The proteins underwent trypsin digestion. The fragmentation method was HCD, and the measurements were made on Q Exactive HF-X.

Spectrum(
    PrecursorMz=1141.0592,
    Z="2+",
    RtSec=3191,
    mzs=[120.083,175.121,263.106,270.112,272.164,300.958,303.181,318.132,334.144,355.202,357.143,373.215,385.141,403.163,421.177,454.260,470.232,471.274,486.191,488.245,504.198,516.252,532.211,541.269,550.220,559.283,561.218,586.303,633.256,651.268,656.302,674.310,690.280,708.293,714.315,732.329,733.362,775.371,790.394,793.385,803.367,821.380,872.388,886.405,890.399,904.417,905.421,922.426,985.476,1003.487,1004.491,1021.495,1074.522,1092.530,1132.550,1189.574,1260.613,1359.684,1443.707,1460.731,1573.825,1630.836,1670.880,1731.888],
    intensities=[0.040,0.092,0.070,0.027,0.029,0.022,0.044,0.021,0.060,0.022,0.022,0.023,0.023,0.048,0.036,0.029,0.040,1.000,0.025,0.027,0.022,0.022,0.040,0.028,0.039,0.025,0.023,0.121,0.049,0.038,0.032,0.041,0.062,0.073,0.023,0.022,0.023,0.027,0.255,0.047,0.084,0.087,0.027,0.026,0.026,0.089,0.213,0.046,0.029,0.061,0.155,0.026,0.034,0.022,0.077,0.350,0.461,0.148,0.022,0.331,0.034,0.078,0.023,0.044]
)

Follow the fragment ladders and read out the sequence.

In neutral form, the 2+ precursor at m/z 1141.0592 has a mass of 2280.104 Da.

y ladder, read from the C-terminal end, beginning with water plus a proton (19.018):
y1 175.121: +156.103 = R
y2 303.181: +128.060 = Q
y4 471.274: +168.093 = a gap that may be A + P (this step gives no order)
y5 586.303: +115.029 = D
y7 790.394: +204.091 = a gap that may be F + G (this step gives no order)
y8 905.421: +115.027 = D
y9 1004.491: +99.070 = V
y10 1132.550: +128.059 = Q
y11 1189.574: +57.024 = G
y12 1260.613: +71.039 = A
y13 1359.684: +99.071 = V
y14 1460.731: +101.047 = T
y15 1573.825: +113.094 = L/I
y16 1630.836: +57.011 = G
y17 1731.888: +101.052 = T
Beyond the last y ion, up to the whole peptide (MH+): 549.22 = residues not identified by this step

b-ion ladder, read starting at the N-terminus, from a single proton (1.007):
b2 263.106: +262.099 = a gap that may be D + F, or M + M (this step gives no order)
b3 334.144: +71.038 = A
b4 421.177: +87.033 = S
b5 550.220: +129.043 = E
b6 651.268: +101.048 = T
b7 708.293: +57.025 = G
b8 821.380: +113.087 = L/I
b9 922.426: +101.046 = T
b10 1021.495: +99.069 = V
b11 1092.530: +71.035 = A

Together the steps give [gap 262.099]ASETGLTVAGQVD[gap 204.091]D[gap 168.093]QR, with each open stretch written as its mass. Each L may be isoleucine.

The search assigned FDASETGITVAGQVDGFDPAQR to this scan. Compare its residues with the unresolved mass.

FD weighs 262.095, for the gap of 262.099.
GF weighs 204.090, for the gap of 204.091.
PA weighs 168.090, for the gap of 168.093.
The whole peptide comes to 2280.066 Da, against 2280.104 measured.

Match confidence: 99%
Peaks accounted for:
immonium F: 120.083
y(1)+: 175.121
b(2)+: 263.106
int TGI: 272.164
y(2)+: 303.181
int SET: 318.132
b(3)+: 334.144
int TGIT: 373.215
b(4)-H2O+: 403.163
b(4)+: 421.177
y(4)+: 471.274
b(5)-H2O+: 532.211
b(5)+: 550.220
y(5)+: 586.303
b(6)-H2O+: 633.256
b(6)+: 651.268
b(7)-H2O+: 690.280
b(7)+: 708.293
y(7)+: 790.394
a(8)+: 793.385
b(8)-H2O+: 803.367
b(8)+: 821.380
b(9)-H2O+: 904.417
y(8)+: 905.421
b(9)+: 922.426
b(10)-H2O+: 1003.487
y(9)+: 1004.491
b(10)+: 1021.495
b(11)-H2O+: 1074.522
b(11)+: 1092.530
y(10)+: 1132.550
y(11)+: 1189.574
y(12)+: 1260.613
y(13)+: 1359.684
y(14)-NH3+: 1443.707
y(14)+: 1460.731
y(15)+: 1573.825
y(16)+: 1630.836
y(17)+: 1731.888